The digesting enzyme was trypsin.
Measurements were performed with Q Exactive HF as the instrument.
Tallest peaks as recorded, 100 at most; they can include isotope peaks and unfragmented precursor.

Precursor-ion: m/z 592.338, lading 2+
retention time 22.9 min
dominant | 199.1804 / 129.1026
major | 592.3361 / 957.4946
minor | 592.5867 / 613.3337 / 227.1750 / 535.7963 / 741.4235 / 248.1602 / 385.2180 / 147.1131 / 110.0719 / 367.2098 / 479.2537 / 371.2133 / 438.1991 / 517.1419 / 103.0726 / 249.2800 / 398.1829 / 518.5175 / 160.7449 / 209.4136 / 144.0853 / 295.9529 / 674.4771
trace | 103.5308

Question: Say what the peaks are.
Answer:
ion	m/z
y1+	147.1131
y2+	248.1602
y3+	385.2180
y5+	613.3337
y6+	741.4235
y6++	371.2133
y8+	957.4946
y8++	479.2537
y9++	535.7963
b2+	227.1750
y1-H2O+	129.1026
y3-H2O+	367.2098
a2+	199.1804
prec++	592.3361
imm(H)	110.0719

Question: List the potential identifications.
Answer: LLSEKEVHTK (99%)